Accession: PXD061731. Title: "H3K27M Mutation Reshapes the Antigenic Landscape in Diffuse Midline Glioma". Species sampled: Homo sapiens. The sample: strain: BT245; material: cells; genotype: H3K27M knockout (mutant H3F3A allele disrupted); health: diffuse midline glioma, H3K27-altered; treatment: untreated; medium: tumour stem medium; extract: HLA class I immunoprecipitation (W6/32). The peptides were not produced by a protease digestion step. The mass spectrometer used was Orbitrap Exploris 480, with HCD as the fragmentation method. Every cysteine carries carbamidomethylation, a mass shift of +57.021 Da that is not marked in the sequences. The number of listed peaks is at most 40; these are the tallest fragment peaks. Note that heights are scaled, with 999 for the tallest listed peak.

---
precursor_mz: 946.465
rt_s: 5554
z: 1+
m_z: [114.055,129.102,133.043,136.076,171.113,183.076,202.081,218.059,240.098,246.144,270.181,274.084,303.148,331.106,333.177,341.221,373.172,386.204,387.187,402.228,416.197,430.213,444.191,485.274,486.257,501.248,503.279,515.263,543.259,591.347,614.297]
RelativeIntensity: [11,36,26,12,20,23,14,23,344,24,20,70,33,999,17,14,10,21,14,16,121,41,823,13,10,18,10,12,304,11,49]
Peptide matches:
1) [+42.0106]-ACGLVASNL	99%
Molecular formula: C39H67N11O14S
Monoisotopic mass: 945.4590 Da
Bonds covered: 7 of 8
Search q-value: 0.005
Species: Homo sapiens
Annotated peaks: 331.11 [b_3]; 444.19 [b_4]; 543.26 [b_5]; 416.20 [a_4]; 274.08 [b_2]; 614.30 [b_6]; 430.21 [int(CGLV)]; 133.04 [imm C(cam)]; 246.14 [y_2]; 218.06 [int(CG)]; 386.20 [y_4-18]; 270.18 [int(GLV)]; 171.11 [int(GL)]; 333.18 [y_3]; 341.22 [int(GLVA)]; 202.08 [int(SN)]; 387.19 [y_4-17]; 485.27 [y_5-18]; 515.26 [a_5]; 114.06 [b_1]; 503.28 [y_5]; 486.26 [y_5-17]